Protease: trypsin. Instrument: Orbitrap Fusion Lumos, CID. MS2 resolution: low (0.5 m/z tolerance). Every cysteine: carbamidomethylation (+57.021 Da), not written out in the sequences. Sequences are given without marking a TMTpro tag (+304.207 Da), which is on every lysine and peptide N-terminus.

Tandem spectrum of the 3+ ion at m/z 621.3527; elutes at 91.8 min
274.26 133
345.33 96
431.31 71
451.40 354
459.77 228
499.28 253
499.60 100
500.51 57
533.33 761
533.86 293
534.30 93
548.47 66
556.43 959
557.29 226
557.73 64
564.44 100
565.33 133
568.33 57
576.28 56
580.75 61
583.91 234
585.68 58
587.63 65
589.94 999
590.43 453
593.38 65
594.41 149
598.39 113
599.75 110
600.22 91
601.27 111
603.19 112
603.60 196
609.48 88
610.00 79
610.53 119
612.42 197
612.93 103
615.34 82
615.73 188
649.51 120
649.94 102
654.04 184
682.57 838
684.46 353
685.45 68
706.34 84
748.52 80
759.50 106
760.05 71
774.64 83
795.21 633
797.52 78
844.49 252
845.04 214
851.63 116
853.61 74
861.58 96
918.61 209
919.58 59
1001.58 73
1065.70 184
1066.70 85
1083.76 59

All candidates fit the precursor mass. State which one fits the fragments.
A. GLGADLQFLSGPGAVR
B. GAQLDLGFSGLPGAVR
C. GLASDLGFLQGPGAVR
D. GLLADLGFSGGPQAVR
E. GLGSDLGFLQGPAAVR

Answer: C
Counting the matched b and y ions gives 5 for A, 5 for B, 13 for C, 6 for D and 3 for E.

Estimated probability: 99%
Assignments: 589.94 b9^2+ | 556.43 y6 | 682.57 b11^2+ | 533.33 b8^2+ | 795.21 b14^2+ | 684.46 y7 | 499.28 y5 | 844.49 b15^2+ | 557.29 y6 13C | 918.61 b7 | 1065.70 b8 | 654.04 b10^2+ | 274.26 y2 | 759.50 b13^2+ | 649.94 y13-H2O^2+ | 345.33 y3 | 861.58 b6 | 1066.70 b8 13C | 748.52 b5 | 797.52 y8 | 1001.58 y10 | 431.31 b6^2+ | 919.58 b7 13C